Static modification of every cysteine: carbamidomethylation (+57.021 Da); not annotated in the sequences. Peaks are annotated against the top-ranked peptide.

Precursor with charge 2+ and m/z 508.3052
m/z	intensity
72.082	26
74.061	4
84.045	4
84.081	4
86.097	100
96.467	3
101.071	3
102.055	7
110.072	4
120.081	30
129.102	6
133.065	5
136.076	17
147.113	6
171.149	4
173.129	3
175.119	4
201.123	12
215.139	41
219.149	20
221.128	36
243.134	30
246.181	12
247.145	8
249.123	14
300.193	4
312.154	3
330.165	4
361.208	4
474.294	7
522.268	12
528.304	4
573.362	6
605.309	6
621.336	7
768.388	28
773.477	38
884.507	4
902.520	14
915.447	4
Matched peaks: 72.08 -> immonium V; 84.05 -> immonium E-H2O; 84.08 -> immonium K-NH3; 86.10 -> immonium L/I; 102.06 -> immonium E; 129.10 -> y1-H2O; 147.11 -> y1; 173.13 -> internal SL-CO; 201.12 -> internal SL; 215.14 -> a2; 243.13 -> b2; 246.18 -> y2; 300.19 -> internal SLV; 312.15 -> b3-H2O; 330.17 -> b3; 361.21 -> y3; 474.29 -> y4; 573.36 -> y5; 773.48 -> y7; 884.51 -> y8-H2O; 902.52 -> y8
Suggested sequence: IESLVLDVK
How sure: very high, 99%
Modifications: none
Calculated mass: 1014.5961 Da
Precursor mass error: -0.3 ppm
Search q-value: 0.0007
Measured neutral mass: 1014.596 Da
Order not shown by the fragments: none

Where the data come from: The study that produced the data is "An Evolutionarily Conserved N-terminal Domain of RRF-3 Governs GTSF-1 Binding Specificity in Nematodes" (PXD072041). Species listed for the study: Caenorhabditis briggsae and Pristionchus pacificus. enzyme=trypsin. Spectra from Q Exactive Plus, fragmentation method HCD.